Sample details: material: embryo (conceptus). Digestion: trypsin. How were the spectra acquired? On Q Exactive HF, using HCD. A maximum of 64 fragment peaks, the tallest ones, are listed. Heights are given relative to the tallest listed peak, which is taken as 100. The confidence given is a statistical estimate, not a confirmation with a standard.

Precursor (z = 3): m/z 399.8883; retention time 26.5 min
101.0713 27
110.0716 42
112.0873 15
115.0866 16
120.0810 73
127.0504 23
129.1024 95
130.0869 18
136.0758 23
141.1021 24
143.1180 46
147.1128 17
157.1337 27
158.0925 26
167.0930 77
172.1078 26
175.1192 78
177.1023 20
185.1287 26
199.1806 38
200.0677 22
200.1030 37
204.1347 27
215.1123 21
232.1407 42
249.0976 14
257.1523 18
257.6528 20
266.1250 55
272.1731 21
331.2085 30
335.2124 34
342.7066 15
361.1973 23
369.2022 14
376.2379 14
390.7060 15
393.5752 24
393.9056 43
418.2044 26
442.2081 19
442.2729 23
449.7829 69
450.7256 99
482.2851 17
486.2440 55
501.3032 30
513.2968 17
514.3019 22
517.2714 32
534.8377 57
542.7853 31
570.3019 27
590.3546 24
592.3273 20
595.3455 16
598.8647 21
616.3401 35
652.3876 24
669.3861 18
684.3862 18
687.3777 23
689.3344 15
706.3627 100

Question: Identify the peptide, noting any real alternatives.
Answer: ILAH[+57.0215]NNFVGR 0.90

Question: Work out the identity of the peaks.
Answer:
- 110.07: Imm-H
- 112.09: Imm-R-NH3
- 120.08: Imm-F
- 158.09: y_1-NH3
- 175.12: y_1
- 199.18: a_2
- 215.11: y_2-NH3
- 232.14: y_2
- 331.21: y_3
- 442.21: y_7-NH3++
- 450.73: y_7++
- 486.24: y_8++
- 542.79: y_9++
- 689.33: y_6-NH3
- 706.36: y_6

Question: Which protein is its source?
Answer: Insulin-like growth factor 2 mRNA-binding protein 1 (IGF2BP1, A0A3Q2GZQ1), residues 281 to 290.

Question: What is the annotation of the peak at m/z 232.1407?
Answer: Ion: y_2. m/z: 232.1407. Corresponds to the last 2 residues (GR), charge 1+.

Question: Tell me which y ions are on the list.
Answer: y1, y2, y3, y6, y7, y8 and y9.